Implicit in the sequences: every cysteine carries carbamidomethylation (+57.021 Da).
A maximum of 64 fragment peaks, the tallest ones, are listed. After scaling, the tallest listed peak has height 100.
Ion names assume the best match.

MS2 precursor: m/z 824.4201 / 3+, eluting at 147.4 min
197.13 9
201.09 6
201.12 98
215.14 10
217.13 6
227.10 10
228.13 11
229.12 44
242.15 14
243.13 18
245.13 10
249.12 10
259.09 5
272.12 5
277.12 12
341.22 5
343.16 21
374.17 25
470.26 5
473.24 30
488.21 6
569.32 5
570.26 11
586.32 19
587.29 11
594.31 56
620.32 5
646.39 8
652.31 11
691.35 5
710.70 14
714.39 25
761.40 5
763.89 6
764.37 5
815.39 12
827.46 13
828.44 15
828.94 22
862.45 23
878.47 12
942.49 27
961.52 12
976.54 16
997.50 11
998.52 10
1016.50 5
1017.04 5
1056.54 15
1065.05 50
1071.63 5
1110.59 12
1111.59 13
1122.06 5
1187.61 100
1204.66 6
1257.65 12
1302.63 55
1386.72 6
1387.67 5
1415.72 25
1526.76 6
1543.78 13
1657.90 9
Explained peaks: {"y5": 646.39, "y6 +D": 761.40, "y7 +T": 862.45, "y8 +V": 961.52, "y10 +PE": 1187.61, "y10(2+)": 594.31, "y11 +D": 1302.63, "y12 +I": 1415.72, "y13 +Q": 1543.78, "y14(2+) +L": 828.94, "y15(2+) +V": 878.47, "y18(2+) +PFE": 1065.05, "y19(2+) +N": 1122.06, "b2 +N(deam)L": 229.12, "b3 +N": 343.16, "b5 +PF": 587.29, "b7 +EV": 815.39, "b9 +LQ": 1056.54, "y13-17": 1526.76, "y13-17(2+)": 763.89, "b5-17": 570.26, "a2": 201.12, "internal-EI-28": 215.14, "internal-PF-28": 217.13, "internal-PE": 227.10, "internal-LN": 228.13, "internal-LQ": 242.15, "internal-EI": 243.13, "internal-PF": 245.13, "internal-FE-28": 249.12, "internal-EE": 259.09, "internal-FE": 277.12, "internal-VLQ": 341.22, "internal-PFE": 374.17, "internal-EVLQ": 470.26, "internal-PFEV": 473.24, "internal-NPFE": 488.21, "internal-PFEVL": 586.32, "internal-PFEVLQ": 714.39}
Best match: N(deam)LNPFEVLQIDPEVTDEEIKK [70%]; NLN(deam)PFEVLQIDPEVTDEEIKK [30%]
Protein match: DnaJ homolog subfamily C member 8 (DNAJC8, O75937)
Protein's organism: Homo sapiens
Observed mass: 2470.238 Da

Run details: Sample from Homo sapiens. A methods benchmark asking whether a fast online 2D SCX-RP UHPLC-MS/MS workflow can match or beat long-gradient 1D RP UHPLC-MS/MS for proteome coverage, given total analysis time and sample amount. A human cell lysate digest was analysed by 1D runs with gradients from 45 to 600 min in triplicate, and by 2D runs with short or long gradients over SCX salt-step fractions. Precursors were fragmented using HCD.